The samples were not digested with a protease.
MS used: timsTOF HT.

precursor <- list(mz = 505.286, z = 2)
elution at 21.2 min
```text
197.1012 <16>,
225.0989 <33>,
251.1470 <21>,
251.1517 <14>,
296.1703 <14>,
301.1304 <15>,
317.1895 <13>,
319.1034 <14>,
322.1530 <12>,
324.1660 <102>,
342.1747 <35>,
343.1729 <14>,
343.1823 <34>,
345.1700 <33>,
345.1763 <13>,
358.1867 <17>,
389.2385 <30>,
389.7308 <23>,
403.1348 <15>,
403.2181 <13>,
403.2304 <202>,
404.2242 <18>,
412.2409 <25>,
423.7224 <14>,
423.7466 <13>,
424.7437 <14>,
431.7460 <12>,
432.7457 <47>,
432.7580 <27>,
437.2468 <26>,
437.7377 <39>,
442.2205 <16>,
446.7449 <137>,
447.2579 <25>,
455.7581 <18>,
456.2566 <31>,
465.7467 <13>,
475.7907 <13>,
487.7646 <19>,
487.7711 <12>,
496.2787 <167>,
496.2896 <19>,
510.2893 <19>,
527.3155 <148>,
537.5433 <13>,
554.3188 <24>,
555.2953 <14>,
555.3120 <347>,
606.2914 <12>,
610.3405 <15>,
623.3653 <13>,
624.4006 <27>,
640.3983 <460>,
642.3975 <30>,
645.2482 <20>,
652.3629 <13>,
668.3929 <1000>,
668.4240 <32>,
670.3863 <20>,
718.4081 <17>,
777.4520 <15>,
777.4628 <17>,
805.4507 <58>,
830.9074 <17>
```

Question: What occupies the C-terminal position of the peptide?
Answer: That is valine (V).

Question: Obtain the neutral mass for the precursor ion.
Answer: Neutral mass = 2 × (m/z − 1.00728) = 1008.557 Da.

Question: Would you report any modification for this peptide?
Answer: No reportable modification.

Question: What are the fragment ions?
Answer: b_2-NH3 at 197.1012 | internal-HS at 225.0989 | internal-LH at 251.1517 | y_3-H2O at 324.1660 | y_3 at 342.1747 | b_3 at 345.1700 | b_7²⁺ at 403.2304 | y_4-H2O at 437.2468 | b_8-H2O²⁺ at 437.7377 | b_4 at 442.2205 | b_8²⁺ at 446.7449 | prec-H2O²⁺ at 496.2787 | a_5 at 527.3155 | b_5 at 555.3120 | a_6 at 640.3983 | b_6 at 668.3929 | a_7 at 777.4520 | b_7 at 805.4507

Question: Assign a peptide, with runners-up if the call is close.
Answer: {"RGMPLLHSV": 0.99}

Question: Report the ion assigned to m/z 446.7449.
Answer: That peak, m/z 446.7449, is b_8²⁺: the first 8 residues (RGMPLLHS), charge 2+.

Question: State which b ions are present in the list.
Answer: b3, b4, b5, b6, b7 and b8.